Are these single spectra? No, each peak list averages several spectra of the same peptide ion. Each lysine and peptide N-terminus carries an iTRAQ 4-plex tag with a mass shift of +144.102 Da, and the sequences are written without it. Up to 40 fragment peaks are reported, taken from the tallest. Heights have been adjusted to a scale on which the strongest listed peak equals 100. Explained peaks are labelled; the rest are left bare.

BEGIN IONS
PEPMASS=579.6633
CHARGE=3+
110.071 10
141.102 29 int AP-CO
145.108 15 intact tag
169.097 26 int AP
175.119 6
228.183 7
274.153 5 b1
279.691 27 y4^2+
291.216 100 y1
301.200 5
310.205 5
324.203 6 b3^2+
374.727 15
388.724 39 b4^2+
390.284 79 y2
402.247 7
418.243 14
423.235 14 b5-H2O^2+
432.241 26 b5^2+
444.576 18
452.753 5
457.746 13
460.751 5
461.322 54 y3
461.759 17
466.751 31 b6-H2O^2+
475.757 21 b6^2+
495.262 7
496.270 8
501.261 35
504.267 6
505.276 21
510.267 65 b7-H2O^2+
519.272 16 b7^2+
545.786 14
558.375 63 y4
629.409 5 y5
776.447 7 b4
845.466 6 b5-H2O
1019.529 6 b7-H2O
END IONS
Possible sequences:
  EKTESSSAAPAVK: 99%
Mods: only the fixed ones
Intensity explained: 75%
Bond coverage: 11 of 12
Protein match: Photosystem I reaction center subunit II-2, chloroplastic (PSAD2, Q9SA56)
Location: 45-57

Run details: The sample comes from Arabidopsis thaliana. Method used for fragmentation: HCD.